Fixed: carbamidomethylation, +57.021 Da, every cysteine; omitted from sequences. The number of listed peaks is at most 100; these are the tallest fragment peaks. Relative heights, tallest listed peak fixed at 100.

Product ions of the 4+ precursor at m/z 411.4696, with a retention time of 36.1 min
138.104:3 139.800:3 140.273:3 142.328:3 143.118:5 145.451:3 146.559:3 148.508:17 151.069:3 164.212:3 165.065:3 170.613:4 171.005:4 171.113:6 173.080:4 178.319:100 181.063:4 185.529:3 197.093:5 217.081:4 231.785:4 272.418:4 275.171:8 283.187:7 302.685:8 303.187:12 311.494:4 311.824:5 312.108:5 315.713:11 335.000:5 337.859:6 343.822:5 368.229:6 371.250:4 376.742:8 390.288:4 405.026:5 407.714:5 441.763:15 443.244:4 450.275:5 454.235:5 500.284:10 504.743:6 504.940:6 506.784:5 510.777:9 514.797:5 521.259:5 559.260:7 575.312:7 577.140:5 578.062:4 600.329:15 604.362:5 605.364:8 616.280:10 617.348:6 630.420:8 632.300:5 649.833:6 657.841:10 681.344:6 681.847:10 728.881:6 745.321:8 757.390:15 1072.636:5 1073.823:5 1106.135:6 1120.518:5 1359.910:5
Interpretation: KHALVSVFEGNDAAGK (confidence 99%)
Formula: C72H115N21O23; Theoretical neutral mass: 1641.8475 Da; Mass error: +1.1 ppm; Backbone bonds with an ion: 10 of 15; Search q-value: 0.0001; Observed mass: 1641.849 Da; Residues the ladder does not order: K1-H2, A3-V7
Labelled peaks: y_3 at 275.171, y_7 at 632.300, z_6 at 559.260, z_7 at 616.280, z_8 at 745.321, z_14++ at 681.344, b_7++ at 368.229, b_8++ at 441.763, b_9+++ at 337.859, c_2 at 283.187, c_7++ at 376.742, c_9++ at 514.797, c_11++ at 600.329, c_12++ at 657.841, c_14++ at 728.881, c_15++ at 757.390, z_14++ isotope at 681.847

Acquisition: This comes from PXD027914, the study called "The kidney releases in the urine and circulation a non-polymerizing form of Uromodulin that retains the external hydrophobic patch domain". Experimental condition: organism: Homo sapiens; method: Orbitrap Fusion Lumos, trypsin digest, EThcD. The enzyme used for digestion was trypsin. The technique used to fragment the peptides was EThcD.